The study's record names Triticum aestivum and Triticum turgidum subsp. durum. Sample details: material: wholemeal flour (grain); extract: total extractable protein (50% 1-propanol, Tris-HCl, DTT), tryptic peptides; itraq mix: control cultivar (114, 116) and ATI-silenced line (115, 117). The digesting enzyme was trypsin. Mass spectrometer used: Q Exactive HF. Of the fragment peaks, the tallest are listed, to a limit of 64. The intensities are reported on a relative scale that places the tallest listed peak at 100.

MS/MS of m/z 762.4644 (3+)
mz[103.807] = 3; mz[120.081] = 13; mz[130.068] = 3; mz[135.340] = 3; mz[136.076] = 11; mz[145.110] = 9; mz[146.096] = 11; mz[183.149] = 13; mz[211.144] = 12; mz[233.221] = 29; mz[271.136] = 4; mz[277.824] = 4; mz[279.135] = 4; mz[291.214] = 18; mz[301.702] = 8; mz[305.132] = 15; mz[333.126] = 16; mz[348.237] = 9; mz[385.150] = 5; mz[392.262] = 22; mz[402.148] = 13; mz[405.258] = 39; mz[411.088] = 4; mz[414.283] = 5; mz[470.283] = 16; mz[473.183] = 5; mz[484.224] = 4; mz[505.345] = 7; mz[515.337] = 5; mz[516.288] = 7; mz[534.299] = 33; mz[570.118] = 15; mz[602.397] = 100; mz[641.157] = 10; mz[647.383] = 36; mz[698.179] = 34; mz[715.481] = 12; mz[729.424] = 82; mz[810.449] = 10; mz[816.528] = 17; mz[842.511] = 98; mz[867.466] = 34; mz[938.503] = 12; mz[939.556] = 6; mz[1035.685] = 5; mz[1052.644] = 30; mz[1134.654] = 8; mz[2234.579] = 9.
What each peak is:
291.214	y1 +K[+144.1021]
392.262	y2 +T
505.345	y3 +L
602.397	y4 +P
301.702	y4^2
715.481	y5 +L
816.528	y6 +T
1134.654	y9 +GNF
414.283	b3 +[+144.1021]-VGL
729.424	b6 +TVD
842.511	b7 +L
939.556	b8 +P
1052.644	b9 +I
183.149	internal-LP-CO
211.144	internal-LP
120.081	immonium F
145.110	cleaved tag
Possible peptides:
#1 [+144.1021]-VGLTVDLPIVGNFTLPLTK[+144.1021] (0.99)
Modified residues: an iTRAQ 4-plex tag on the N-terminus and an iTRAQ 4-plex tag on K19 | Molecular formula: C102[13C]6H181N23[15N]2O28 | Mass error: +2.8 ppm | Explained intensity: 53% | Cleavages seen: 12 of 18 | Measured neutral mass: 2284.371 Da | Order not shown by the fragments: V1-L3, T4-D6, G11-F13